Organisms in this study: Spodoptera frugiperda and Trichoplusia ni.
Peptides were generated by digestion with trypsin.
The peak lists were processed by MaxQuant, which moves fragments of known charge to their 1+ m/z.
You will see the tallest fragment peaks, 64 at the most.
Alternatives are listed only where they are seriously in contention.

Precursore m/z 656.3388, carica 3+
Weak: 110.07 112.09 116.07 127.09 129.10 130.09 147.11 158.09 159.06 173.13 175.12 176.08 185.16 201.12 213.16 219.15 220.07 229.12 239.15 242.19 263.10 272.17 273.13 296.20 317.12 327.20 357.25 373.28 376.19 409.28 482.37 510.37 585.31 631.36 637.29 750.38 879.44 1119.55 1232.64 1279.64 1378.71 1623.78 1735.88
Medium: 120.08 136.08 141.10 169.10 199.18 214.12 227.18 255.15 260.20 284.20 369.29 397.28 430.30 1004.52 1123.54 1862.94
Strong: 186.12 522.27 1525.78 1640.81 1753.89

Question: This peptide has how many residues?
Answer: 16 residues in total.

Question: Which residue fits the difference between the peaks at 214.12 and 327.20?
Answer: It works out to 113.08, which fits leucine or isoleucine (L/I) (residue mass 113.08).

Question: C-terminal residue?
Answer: Arginine (R).

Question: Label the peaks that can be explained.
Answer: y1 +R at 175.12, y2 +P at 272.17, y4 +SY at 522.27, y5 +D at 637.29, y6 +I at 750.38, y9 +PFE at 1123.54, y10 +R at 1279.64, y11 +V at 1378.71, y12 +F at 1525.78, y13 +D at 1640.81, y14 +L at 1753.89, b2 +NV at 214.12, b3 +L at 327.20, y1-NH3 at 158.09, y2-NH3 at 255.15, y13-NH3 at 1623.78, y14-H2O at 1735.88, a2 at 186.12, int. VL-CO at 185.16, int. LD-CO at 201.12, int. VL at 213.16, int. LD at 229.12, int. DF at 263.10, int. LDF at 376.19, imm R-NH3 at 112.09, imm F at 120.08, imm Y at 136.08

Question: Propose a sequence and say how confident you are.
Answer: NVLDFVRPFEIDSYPR, probability 99%

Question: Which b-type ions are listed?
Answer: b2 and b3.

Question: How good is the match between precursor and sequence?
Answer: Calculation gives m/z 656.3389, hence an error of -0.1 ppm.

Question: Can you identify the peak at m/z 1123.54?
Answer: m/z: 1123.54 | Ion: y9 | Description: the last 9 residues (PFEIDSYPR), charge 1+